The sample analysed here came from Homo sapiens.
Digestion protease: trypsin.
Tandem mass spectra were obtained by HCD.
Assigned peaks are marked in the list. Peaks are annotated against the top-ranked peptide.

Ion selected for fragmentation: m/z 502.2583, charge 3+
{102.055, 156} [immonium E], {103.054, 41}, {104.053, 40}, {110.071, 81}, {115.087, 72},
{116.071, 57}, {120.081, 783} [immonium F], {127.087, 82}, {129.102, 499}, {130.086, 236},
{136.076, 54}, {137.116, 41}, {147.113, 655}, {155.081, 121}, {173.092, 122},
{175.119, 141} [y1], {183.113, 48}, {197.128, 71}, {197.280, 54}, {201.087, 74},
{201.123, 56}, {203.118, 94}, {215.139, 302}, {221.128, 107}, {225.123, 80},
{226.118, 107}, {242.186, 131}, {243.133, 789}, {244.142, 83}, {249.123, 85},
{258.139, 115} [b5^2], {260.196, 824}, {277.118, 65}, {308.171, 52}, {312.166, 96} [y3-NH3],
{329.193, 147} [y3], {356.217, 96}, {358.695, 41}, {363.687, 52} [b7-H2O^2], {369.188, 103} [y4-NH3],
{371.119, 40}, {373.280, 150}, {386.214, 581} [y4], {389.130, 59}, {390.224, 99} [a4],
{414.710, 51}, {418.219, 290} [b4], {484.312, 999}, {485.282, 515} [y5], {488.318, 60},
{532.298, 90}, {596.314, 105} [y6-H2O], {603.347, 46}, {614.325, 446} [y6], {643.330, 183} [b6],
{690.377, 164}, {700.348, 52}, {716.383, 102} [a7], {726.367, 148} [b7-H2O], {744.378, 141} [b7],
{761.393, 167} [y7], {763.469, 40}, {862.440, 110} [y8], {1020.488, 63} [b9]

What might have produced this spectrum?
GRGFPQTFEVGPGR
Probability: 99%

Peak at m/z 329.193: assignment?
It is y3 at m/z 329.193: the last 3 residues (PGR), charge 1+.

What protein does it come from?
Malonyl-CoA-acyl carrier protein transacylase, mitochondrial (MCAT, Q8IVS2), residues 339 to 352.

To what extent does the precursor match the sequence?
A theoretical m/z of 502.2600 puts the error at -3.4 ppm.